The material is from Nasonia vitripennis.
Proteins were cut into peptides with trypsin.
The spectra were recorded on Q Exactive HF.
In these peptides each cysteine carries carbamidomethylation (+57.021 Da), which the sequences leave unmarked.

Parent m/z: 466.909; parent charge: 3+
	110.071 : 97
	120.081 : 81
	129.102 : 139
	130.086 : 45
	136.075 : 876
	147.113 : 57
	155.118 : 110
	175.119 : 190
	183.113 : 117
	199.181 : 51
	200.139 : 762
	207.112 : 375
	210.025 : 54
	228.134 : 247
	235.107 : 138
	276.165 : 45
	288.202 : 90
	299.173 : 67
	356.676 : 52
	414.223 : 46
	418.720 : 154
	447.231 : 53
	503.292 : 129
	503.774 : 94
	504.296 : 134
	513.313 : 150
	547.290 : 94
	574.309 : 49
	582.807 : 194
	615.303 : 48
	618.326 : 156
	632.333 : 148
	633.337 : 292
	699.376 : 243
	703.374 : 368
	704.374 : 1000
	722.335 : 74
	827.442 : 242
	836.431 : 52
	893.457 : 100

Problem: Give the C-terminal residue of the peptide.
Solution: R, arginine.

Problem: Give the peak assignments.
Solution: 175.12 = y1; 513.31 = y4; 699.38 = y6; 836.43 = y7; 418.72 = y7++; 893.46 = y8; 447.23 = y8++; 503.77 = y9++; 547.29 = y10++; 582.81 = y11++; 618.33 = y12++; 235.11 = b2; 207.11 = a2; 110.07 = immonium H; 136.08 = immonium Y

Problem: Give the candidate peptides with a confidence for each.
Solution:
  YAASLGHGEPLQR | 0.99
Further peaks fit a co-eluting peptide: NLAENITR, charge 2, m/z 465.75; its peaks: 228.13 = b2; 276.17 = y2; 299.17 = b3; 503.29 = y4; 632.33 = y5; 703.37 = y6